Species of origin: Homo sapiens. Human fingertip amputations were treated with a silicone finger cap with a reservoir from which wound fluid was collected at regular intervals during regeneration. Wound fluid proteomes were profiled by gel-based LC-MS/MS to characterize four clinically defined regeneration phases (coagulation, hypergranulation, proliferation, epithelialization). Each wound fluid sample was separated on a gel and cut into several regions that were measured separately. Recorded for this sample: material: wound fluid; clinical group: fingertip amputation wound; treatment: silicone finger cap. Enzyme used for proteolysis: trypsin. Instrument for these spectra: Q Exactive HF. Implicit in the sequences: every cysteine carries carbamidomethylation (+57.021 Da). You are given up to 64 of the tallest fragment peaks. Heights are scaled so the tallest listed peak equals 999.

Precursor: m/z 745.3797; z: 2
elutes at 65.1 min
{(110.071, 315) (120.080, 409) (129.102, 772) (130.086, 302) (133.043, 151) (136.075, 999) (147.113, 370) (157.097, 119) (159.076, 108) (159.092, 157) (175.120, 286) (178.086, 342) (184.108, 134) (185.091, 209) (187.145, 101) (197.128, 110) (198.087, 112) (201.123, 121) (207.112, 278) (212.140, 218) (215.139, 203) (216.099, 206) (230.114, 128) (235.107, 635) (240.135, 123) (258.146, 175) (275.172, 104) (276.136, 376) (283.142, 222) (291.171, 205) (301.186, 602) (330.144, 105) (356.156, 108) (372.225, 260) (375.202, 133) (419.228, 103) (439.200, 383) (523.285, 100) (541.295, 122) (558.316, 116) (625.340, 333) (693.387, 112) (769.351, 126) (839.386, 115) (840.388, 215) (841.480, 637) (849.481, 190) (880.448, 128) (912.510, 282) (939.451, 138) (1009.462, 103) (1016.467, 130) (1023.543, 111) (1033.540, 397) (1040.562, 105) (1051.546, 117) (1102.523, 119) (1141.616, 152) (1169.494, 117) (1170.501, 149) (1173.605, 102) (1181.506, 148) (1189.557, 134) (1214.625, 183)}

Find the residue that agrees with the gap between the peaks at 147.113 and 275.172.
The gap amounts to 128.059; the matching residue is glutamine (Q) at residue mass 128.059.

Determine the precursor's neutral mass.
Take the m/z, subtract 1.00728, multiply what remains by 2, and you get 1488.745 Da.

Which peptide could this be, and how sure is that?
1. M(+15.99)KYW(+15.99)GVASFLQK [0.90]

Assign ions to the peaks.
imm(F) (120.080); y1-H2O (129.102); y1-NH3 (130.086); imm(Y) (136.075); y1 (147.113); imm(W) (159.092); b2-CH4SO (212.140); y2-NH3 (258.146); y2 (275.172); b2 (276.136); b3-CH4SO (375.202); int ASFL (419.228); b3 (439.200); y6 (693.387); y8 (849.481); y9-H2O (1033.540); y9 (1051.546); b9 (1102.523); y10 (1214.625)

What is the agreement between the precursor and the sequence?
Since the calculated m/z is 745.3790, the error works out to +0.9 ppm.

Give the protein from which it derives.
Retinol-binding protein 4 (RBP4, P02753), residues 106 to 117.

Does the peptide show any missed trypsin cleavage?
1 left uncut: after K2.

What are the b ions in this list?
b2, b3 and b9.